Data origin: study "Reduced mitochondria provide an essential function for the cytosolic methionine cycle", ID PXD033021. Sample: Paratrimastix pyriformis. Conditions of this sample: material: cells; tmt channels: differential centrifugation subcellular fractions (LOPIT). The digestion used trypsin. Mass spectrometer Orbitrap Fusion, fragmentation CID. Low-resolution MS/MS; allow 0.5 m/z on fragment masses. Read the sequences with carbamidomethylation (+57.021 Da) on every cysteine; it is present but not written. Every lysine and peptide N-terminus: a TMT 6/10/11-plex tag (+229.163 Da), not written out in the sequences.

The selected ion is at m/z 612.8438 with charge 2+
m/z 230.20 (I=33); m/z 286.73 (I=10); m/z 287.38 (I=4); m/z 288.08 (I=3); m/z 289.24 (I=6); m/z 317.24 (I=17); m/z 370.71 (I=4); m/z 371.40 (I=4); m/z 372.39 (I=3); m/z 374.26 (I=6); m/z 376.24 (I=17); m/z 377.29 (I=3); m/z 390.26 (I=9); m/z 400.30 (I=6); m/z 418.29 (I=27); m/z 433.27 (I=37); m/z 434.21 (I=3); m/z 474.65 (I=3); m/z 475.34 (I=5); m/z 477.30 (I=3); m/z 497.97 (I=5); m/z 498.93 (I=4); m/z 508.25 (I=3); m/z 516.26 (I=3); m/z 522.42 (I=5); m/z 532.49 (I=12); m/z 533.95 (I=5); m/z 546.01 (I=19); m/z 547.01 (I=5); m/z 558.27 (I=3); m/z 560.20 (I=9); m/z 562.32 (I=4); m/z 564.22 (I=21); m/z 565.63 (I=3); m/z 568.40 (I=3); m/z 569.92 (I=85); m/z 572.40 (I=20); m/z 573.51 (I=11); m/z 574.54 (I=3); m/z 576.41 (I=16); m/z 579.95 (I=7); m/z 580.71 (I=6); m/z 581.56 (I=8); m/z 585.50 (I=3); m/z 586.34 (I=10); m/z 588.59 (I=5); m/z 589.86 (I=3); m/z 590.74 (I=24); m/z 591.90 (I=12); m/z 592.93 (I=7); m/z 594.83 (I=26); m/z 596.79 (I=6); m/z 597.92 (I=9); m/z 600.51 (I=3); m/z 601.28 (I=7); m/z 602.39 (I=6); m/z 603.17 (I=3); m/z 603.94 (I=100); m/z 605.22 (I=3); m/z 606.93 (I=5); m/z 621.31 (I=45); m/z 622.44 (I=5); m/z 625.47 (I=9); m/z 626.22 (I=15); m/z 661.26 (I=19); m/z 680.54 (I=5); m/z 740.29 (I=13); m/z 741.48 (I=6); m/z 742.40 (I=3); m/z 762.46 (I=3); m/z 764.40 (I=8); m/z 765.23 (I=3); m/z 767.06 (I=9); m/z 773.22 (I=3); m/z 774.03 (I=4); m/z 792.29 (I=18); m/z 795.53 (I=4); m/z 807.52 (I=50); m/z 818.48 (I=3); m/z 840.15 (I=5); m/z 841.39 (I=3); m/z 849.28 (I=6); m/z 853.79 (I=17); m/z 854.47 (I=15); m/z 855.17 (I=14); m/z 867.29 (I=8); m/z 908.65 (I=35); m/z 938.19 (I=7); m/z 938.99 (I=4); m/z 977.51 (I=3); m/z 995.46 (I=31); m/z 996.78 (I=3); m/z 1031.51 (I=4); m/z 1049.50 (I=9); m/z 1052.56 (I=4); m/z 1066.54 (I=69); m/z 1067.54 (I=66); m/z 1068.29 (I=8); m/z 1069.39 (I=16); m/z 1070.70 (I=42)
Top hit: STWGMGK
Estimated probability: 0.99
Chemical formula: C49[13C]8H91N11[15N]2O14S; Calculated mass: 1223.6738 Da; Error: -0.6 ppm; Share of listed intensity explained: 36%; Bond coverage: 6 of 6; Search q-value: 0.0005; Organism: Paratrimastix pyriformis; Residues whose order the peaks leave open: none
Annotated peaks: y1+ at 376.24; y2+ at 433.27; y3+ at 564.22; y4+ at 621.31; y5+ at 807.52; y6+ at 908.65; b1+ at 317.24; b2+ at 418.29; b4+ at 661.26; b5+ at 792.29; b6+ at 849.28; b2-H2O+ at 400.30; b3-H2O+ at 586.34; a1+ at 289.24; a2+ at 390.26; a3+ at 576.41; a5+ at 764.40; precursor-H2O++ at 603.94; y1+ 13C at 377.29; y2+ 13C at 434.21; y4+ 13C at 622.44